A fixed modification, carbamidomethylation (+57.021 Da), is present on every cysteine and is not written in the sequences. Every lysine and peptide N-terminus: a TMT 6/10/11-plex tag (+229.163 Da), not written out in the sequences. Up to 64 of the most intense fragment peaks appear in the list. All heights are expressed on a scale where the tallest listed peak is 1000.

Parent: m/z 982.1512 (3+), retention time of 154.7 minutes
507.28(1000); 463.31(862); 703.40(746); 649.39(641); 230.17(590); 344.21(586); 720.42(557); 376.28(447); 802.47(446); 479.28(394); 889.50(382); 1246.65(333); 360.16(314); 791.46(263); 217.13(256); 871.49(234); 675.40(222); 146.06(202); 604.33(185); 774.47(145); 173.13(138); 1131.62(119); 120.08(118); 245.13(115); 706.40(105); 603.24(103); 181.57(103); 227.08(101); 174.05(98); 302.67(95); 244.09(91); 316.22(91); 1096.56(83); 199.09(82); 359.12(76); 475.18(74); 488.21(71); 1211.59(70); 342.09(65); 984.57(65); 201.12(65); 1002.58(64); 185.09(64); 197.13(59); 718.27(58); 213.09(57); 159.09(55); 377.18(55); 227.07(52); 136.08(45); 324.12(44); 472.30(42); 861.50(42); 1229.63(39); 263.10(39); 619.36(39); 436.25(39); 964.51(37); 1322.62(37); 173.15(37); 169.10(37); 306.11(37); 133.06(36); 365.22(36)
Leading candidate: NYPVVSIEDPFDQDDW[Trp->Kynurenin]AAWSK
Probability correct: 0.90
Modified residues: oxidation to kynurenine on W16 | Molecular formula: C129[13C]8H196N28[15N]2O42 | Share of listed intensity explained: 89% | Source protein: Gamma-enolase (Eno2, P17183) | Neutral mass: 2943.432 Da | Order taken from the database: P10-Q13, D15-W16
Explained peaks: 120.08 = immonium F, 136.08 = immonium Y, 159.09 = immonium W, 173.13 = internal SI-CO, 185.09 = internal DP-CO, 197.13 = internal PV, 201.12 = internal SI, 213.09 = internal DP, 217.13 = internal PF-CO, 230.17 = cleaved tag, 244.09 = internal DQ, 245.13 = internal PF, 263.10 = internal FD, 306.11 = internal DW[Trp->Kynurenin], 316.22 = a1, 344.21 = b1, 359.12 = internal DQD, 360.16 = internal DPF, 376.28 = y1, 463.31 = y2, 475.18 = internal DPFD, 479.28 = a2, 488.21 = internal PFDQ, 507.28 = b2, 603.24 = internal PFDQD, 604.33 = b3, 649.39 = y3, 675.40 = a4, 703.40 = b4, 718.27 = internal PFDQDD, 720.42 = y4, 774.47 = a5, 791.46 = y5, 802.47 = b5, 861.50 = a6, 871.49 = b6-H2O, 889.50 = b6, 964.51 = y6-NH3, 984.57 = b7-H2O, 1002.58 = b7, 1096.56 = y7, 1131.62 = b8, 1211.59 = y8, 1229.63 = b9-NH3, 1246.65 = b9, 1322.62 = y9-NH3

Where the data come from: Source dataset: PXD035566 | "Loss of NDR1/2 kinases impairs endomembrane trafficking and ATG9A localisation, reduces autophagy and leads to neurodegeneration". Species sampled: Mus musculus. Experimental condition: strain: C57BL/6J background; material: hippocampus; time: postnatal day 20; extract: total proteome (phospho-enrichment flow-through), high-pH reversed-phase fraction; tmt mix: 5 control and 5 Ndr1/2 double knockout hippocampi; fraction: high-pH fraction 4. Protein cleavage by trypsin. MS2 spectra: HCD, acquired on Orbitrap Eclipse.